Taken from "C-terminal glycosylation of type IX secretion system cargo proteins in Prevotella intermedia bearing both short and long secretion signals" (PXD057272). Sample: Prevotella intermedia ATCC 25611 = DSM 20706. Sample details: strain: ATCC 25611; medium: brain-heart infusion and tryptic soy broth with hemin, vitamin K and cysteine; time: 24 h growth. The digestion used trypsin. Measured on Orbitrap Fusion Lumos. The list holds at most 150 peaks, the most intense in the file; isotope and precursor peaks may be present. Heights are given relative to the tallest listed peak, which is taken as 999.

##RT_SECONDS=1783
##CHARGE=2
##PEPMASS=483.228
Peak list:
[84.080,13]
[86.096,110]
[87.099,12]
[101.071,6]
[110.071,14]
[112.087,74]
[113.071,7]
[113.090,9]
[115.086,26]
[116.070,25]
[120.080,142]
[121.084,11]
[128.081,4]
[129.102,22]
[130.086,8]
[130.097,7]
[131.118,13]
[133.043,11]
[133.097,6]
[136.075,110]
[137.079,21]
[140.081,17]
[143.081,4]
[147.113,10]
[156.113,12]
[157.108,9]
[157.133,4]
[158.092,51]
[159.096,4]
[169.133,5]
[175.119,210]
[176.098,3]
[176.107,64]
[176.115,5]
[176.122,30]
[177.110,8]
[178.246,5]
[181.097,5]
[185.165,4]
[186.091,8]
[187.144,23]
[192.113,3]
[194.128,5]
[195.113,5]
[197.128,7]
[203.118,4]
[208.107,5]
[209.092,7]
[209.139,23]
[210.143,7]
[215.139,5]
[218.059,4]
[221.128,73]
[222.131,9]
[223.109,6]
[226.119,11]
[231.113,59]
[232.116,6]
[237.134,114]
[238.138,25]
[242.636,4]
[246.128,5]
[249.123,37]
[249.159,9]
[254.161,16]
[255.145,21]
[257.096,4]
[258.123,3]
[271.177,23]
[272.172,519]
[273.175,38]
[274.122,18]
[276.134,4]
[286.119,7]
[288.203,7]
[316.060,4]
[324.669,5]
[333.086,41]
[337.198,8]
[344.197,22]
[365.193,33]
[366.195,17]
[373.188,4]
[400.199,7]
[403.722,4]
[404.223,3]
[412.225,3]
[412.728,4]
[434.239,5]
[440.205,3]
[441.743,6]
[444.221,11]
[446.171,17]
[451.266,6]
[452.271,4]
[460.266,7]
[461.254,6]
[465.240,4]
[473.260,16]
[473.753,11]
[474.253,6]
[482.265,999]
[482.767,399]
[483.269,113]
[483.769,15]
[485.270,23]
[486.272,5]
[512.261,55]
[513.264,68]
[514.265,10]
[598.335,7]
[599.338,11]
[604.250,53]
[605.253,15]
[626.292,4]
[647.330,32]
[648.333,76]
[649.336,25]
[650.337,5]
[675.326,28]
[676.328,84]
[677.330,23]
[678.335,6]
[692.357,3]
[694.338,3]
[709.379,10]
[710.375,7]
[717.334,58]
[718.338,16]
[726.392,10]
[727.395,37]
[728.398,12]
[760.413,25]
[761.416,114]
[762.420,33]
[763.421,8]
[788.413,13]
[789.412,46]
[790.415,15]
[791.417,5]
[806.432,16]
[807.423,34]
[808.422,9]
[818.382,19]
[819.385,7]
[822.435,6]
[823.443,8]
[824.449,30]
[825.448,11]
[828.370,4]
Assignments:
175.119  y1
272.172  y2
444.221  y4
604.250  y5
717.334  y6
818.382  y7
249.123  b2
157.108  y1-H2O
158.092  y1-NH3
254.161  y2-H2O
255.145  y2-NH3
231.113  b2-H2O
344.197  b3-H2O
221.128  a2
187.144  int(TL-CO)
197.128  int(TL-H2O)
215.139  int(TL)
218.059  int(C[Carbamidomethyl]G)
246.128  int(LC[Carbamidomethyl]-CO)
274.122  int(LC[Carbamidomethyl])
333.086  int(C[Carbamidomethyl]GD)
446.171  int(LC[Carbamidomethyl]GD)
86.096  imm. L/I
112.087  imm. R-NH3
120.080  imm. F
133.043  imm. C(cam)
87.099  imm. L/I M+1
113.090  imm. R-NH3 M+1
121.084  imm. F M+1
159.096  y1-NH3 M+1
222.131  a2 M+1
232.116  b2-H2O M+1
273.175  y2 M+1
605.253  y5 M+1
718.338  y6 M+1
819.385  y7 M+1
Proposed sequence: FTLC[Carbamidomethyl]GDPR, probability 99%
Mods: carbamidomethylation on C4; Molecular formula: C41H64N12O13S; Bonds covered: 6 of 7; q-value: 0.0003; Protein's organism: Prevotella intermedia; Order not shown by the fragments: G5-D6